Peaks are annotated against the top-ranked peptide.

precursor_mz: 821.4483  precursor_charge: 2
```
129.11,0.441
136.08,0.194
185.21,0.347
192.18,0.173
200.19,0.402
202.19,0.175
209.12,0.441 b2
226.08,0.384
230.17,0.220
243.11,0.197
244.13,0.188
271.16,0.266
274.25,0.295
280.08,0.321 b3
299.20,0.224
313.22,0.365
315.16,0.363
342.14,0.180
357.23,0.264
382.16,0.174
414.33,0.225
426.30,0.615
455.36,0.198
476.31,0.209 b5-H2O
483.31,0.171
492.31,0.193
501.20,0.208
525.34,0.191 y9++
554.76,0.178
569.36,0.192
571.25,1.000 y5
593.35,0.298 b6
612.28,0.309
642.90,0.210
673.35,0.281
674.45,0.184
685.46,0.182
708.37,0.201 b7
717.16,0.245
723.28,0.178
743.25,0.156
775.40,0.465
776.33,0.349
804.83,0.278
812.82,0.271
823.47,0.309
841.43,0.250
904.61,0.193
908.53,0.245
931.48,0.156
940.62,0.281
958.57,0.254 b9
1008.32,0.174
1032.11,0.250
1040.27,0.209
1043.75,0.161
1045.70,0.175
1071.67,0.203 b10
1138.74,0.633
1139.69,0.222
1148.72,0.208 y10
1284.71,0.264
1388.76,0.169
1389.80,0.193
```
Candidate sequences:
- AHATLVDHLIPPMAR | 99%
PTMs: none; Elemental formula: C73H120N22O19S; Precursor error: -0.0 ppm; Neutral mass: 1640.882 Da

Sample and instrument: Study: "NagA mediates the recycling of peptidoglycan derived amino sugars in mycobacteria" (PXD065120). The biological material was derived from Mycolicibacterium smegmatis. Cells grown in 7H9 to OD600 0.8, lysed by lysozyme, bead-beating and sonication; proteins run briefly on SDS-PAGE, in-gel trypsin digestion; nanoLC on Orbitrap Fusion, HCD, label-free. Experimental condition: material: whole cells; medium: Middlebrook 7H9; time: mid-exponential phase (OD600 0.8); genotype: wild type. Proteolytic enzyme: trypsin. Spectra from Orbitrap Fusion. Fragment m/z values are accurate only to about 0.5.